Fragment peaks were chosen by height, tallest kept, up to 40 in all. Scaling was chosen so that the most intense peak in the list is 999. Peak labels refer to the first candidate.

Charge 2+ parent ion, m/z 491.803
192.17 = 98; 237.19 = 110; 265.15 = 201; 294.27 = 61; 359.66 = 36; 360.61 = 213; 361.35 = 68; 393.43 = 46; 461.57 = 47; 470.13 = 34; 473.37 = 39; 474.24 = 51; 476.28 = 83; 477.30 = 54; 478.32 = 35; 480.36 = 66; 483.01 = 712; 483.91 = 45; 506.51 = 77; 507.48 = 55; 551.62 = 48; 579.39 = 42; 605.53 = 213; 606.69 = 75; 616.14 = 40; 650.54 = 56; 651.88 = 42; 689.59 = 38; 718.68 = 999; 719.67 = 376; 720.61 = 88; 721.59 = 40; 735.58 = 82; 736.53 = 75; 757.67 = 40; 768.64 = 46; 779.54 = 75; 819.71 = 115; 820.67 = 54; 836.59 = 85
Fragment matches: y2 = 294.27, y3 = 393.43, y4 = 506.51, y5 = 605.53, y6 = 718.68, y7 = 819.71, b2 = 265.15, b6 = 689.59, b7 = 836.59, a2 = 237.19, parent-H2O 2+ = 483.01, y5 M+1 = 606.69, y6 M+1 = 719.67, y7 M+1 = 820.67
Hits:
* YTLVLVFK | near certain
Modified residues: none
Intensity explained: 66%
Cleavages seen: 7 of 7
Observed mass: 981.591 Da
Order not fixed by the main ion series: none

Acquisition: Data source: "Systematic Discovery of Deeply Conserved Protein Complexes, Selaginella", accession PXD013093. The specimen is from Selaginella moellendorffii. Recorded for this sample: run type: fraction series; material: green tissue; extract: native protein extract, size exclusion chromatography; fraction: SEC fraction 20. Digestion of the proteins employed trypsin. MS instrument: Orbitrap Fusion Lumos. MS2 resolution: low (0.5 m/z tolerance).